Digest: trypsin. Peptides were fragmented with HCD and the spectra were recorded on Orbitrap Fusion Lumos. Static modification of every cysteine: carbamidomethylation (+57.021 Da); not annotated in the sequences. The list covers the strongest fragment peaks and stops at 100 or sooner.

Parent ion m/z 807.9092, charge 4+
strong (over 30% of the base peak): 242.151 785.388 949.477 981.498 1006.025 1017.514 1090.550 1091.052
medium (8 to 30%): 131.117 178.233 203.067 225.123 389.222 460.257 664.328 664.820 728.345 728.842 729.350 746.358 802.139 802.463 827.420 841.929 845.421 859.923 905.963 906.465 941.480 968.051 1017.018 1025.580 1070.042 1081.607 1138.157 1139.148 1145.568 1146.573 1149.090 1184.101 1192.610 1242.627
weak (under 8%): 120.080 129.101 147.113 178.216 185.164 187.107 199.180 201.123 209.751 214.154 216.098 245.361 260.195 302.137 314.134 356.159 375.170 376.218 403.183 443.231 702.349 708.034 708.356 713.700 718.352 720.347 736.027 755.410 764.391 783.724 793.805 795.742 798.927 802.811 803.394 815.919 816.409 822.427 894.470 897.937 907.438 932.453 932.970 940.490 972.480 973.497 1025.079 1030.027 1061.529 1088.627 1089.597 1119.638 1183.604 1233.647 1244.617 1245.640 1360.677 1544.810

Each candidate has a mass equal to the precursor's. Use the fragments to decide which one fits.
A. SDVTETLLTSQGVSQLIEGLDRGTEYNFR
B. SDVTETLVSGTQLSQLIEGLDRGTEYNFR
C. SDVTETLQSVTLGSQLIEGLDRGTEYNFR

B; SDVTETLVSGTQLSQLIEGLDRGTEYNFR. Matched ions (b and y): 11 for A, 18 for B and 11 for C.

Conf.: firm
Assigned peaks: F immonium (120.080), b2 (203.067), b3 (302.137), y5-NH3 2+ (356.159), b4 (403.183), y11 2+ (664.328), y18 3+ (713.700), y5 (728.345), y12 2+ (728.842), y12 2+ 13C (729.350), b7 (746.358), y13 2+ (785.388), precursor-H2O 4+ (803.394), b8-H2O (827.420), y14 2+ (841.929), b8 (845.421), y15 2+ (905.963), y15 2+ 13C (906.465), b9 (932.453), y16 2+ (949.477), y17 2+ (1006.025), y18-NH3 2+ (1061.529), y18 2+ (1070.042), y20 2+ (1149.090), y21-H2O 2+ (1183.604), y21-NH3 2+ (1184.101), y21 2+ (1192.610), b24-NH3 2+ (1242.627)